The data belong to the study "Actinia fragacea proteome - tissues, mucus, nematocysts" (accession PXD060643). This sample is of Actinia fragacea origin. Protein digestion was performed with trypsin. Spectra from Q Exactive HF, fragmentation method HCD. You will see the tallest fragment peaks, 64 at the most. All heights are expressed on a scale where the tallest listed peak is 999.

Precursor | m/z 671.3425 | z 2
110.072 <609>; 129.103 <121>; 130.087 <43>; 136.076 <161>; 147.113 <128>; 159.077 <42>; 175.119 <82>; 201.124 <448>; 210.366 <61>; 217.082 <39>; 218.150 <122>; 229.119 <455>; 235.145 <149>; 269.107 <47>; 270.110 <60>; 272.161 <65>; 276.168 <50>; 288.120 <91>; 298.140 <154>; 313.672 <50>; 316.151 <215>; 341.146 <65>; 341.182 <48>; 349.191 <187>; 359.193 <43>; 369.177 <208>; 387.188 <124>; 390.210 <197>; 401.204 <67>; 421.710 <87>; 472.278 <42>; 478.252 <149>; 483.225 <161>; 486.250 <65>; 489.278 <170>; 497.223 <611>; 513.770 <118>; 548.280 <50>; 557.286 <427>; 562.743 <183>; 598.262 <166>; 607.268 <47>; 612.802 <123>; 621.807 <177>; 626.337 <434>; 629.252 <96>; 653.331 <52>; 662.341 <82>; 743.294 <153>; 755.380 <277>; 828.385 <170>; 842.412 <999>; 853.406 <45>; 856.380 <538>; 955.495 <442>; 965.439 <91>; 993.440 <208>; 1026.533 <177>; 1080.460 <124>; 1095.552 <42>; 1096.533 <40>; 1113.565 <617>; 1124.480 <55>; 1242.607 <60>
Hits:
- VESALSEHVNTR (near certain)
Modifications: none; Calculated mass: 1340.6684 Da; Precursor error: +1.5 ppm; Share of listed intensity explained: 65%; Backbone bonds with an ion: 11 of 11; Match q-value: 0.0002; Protein match: GRIP and coiled-coil domain-containing protein 2-like (LOC116301995, A0A6P8IJG5); Position in protein: 1923-1934; Order not fixed by the main ion series: none
Fragment matches:
110.072 <609> <imm(H)>; 129.103 <121> <unknown>; 130.087 <43> <unknown>; 136.076 <161> <unknown>; 147.113 <128> <unknown>; 159.077 <42> <SA internal>; 175.119 <82> <y1>; 201.124 <448> <a2>; 210.366 <61> <unknown>; 217.082 <39> <ES internal>; 218.150 <122> <unknown>; 229.119 <455> <b2>; 235.145 <149> <unknown>; 269.107 <47> <unknown>; 270.110 <60> <ESA-H2O internal>; 272.161 <65> <SAL internal>; 276.168 <50> <y2>; 288.120 <91> <ESA internal>; 298.140 <154> <b3-H2O>; 313.672 <50> <unknown>; 316.151 <215> <b3>; 341.146 <65> <unknown>; 341.182 <48> <unknown>; 349.191 <187> <unknown>; 359.193 <43> <a4>; 369.177 <208> <b4-H2O>; 387.188 <124> <b4>; 390.210 <197> <y3>; 401.204 <67> <ESAL internal>; 421.710 <87> <y7 2+>; 472.278 <42> <unknown>; 478.252 <149> <y8 2+>; 483.225 <161> <unknown>; 486.250 <65> <unknown>; 489.278 <170> <y4>; 497.223 <611> <unknown>; 513.770 <118> <y9 2+>; 548.280 <50> <y10-H2O 2+>; 557.286 <427> <y10 2+>; 562.743 <183> <unknown>; 598.262 <166> <unknown>; 607.268 <47> <unknown>; 612.802 <123> <y11-H2O 2+>; 621.807 <177> <y11 2+>; 626.337 <434> <y5>; 629.252 <96> <unknown>; 653.331 <52> <unknown>; 662.341 <82> <precursor-H2O 2+>; 743.294 <153> <unknown>; 755.380 <277> <y6>; 828.385 <170> <unknown>; 842.412 <999> <y7>; 853.406 <45> <b8>; 856.380 <538> <unknown>; 955.495 <442> <y8>; 965.439 <91> <unknown>; 993.440 <208> <unknown>; 1026.533 <177> <y9>; 1080.460 <124> <unknown>; 1095.552 <42> <y10-H2O>; 1096.533 <40> <y10-NH3>; 1113.565 <617> <y10>; 1124.480 <55> <unknown>; 1242.607 <60> <y11>